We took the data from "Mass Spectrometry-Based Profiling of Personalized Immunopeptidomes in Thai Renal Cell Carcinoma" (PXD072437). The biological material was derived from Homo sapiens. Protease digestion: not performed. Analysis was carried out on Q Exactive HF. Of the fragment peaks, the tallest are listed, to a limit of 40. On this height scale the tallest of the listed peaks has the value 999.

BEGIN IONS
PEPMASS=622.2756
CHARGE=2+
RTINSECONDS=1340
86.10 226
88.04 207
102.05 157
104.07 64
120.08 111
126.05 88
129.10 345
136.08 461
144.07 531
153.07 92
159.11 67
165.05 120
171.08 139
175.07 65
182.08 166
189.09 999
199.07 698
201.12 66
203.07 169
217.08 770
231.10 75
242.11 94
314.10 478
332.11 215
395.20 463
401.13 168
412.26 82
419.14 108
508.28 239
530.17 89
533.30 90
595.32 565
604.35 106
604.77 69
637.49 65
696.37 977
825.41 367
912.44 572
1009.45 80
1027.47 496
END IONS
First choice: DTDSETSLGRY [high]
Mods: none
Chemical formula: C50H78N14O23
Theoretical neutral mass: 1242.5364 Da
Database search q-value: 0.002
Measured neutral mass: 1242.537 Da
Identified fragments: y1 (182.08), y3 (395.20), y4 (508.28), y5 (595.32), y6 (696.37), y7 (825.41), y8 (912.44), y9 (1027.47), b2 (217.08), b3 (332.11), b4 (419.14), y9-H2O (1009.45), b2-H2O (199.07), b3-H2O (314.10), b4-H2O (401.13), b5-H2O (530.17), a1 (88.04), a2 (189.09), internal DS-CO (175.07), internal SL (201.12), internal DS (203.07), internal ET (231.10), imm L/I (86.10), imm E (102.05), imm Y (136.08)